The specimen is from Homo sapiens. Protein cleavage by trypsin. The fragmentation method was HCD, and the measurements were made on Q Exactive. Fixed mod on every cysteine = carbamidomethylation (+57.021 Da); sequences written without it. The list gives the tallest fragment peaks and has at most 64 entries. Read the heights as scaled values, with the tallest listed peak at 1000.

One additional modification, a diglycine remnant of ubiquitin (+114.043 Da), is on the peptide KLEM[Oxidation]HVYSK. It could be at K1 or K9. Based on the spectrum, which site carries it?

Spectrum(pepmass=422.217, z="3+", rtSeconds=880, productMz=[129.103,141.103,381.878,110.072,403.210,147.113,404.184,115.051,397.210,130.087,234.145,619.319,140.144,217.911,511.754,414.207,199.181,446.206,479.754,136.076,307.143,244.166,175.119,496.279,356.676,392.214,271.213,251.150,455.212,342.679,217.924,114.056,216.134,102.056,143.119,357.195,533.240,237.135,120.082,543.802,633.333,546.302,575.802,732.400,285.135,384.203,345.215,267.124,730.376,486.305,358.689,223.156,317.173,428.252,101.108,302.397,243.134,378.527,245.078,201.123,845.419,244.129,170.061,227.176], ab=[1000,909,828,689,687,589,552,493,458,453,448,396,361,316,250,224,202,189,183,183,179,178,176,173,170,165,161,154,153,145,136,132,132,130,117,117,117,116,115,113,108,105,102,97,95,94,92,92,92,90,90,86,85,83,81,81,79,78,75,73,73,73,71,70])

The location is K1: K[GG]LEM[Oxidation]HVYSK. Take y_1 at 147.113, y_2 at 234.145 and y_3 at 397.210: this evidence fits K1 and not K9.

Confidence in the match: 0.99
Annotation: 147.113 y_1 | 234.145 y_2 | 397.210 y_3 | 496.279 y_4 | 633.333 y_5 | 317.173 y_5²⁺ | 455.212 y_7²⁺ | 511.754 y_8²⁺ | 129.103 y_1-H2O | 130.087 y_1-NH3 | 216.134 y_2-H2O | 845.419 y_7-CH4SO | 446.206 y_7-H2O²⁺ | 479.754 y_8-CH4SO²⁺ | 101.108 Imm-K | 102.056 Imm-E | 110.072 Imm-H | 136.076 Imm-Y